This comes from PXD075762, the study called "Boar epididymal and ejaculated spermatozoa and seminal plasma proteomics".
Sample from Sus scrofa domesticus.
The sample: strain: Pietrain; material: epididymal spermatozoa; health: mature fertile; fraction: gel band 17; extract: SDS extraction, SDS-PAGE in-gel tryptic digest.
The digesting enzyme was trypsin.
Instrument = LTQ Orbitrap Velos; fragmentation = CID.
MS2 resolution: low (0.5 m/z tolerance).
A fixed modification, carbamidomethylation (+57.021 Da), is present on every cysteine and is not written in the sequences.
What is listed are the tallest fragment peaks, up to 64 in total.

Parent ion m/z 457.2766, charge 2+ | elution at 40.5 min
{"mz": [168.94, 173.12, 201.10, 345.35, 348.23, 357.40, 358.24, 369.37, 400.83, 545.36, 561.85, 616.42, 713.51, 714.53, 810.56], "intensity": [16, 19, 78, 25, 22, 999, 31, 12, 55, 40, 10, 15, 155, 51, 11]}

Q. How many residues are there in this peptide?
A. Number of residues: 9.

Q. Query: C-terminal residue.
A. The residue is arginine (R).

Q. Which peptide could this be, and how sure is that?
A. ISPASLVAR (99%)

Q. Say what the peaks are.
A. 357.40: y7^2 | 713.51: y7 | 201.10: b2 | 400.83: y8^2 | 714.53: y7 isotope | 545.36: y5 | 345.35: y3 | 348.23: y7-H2O^2 | 173.12: a2 | 369.37: b4

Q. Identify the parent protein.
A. Testicular haploid expressed gene protein (SPMAP2, A0A4X1VVR5), residues 355 to 363.

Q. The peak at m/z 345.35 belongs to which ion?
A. That peak, m/z 345.35, is y3: the last 3 residues (VAR), charge 1+.

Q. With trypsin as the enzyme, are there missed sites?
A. None present.

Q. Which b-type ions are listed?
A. b2 and b4.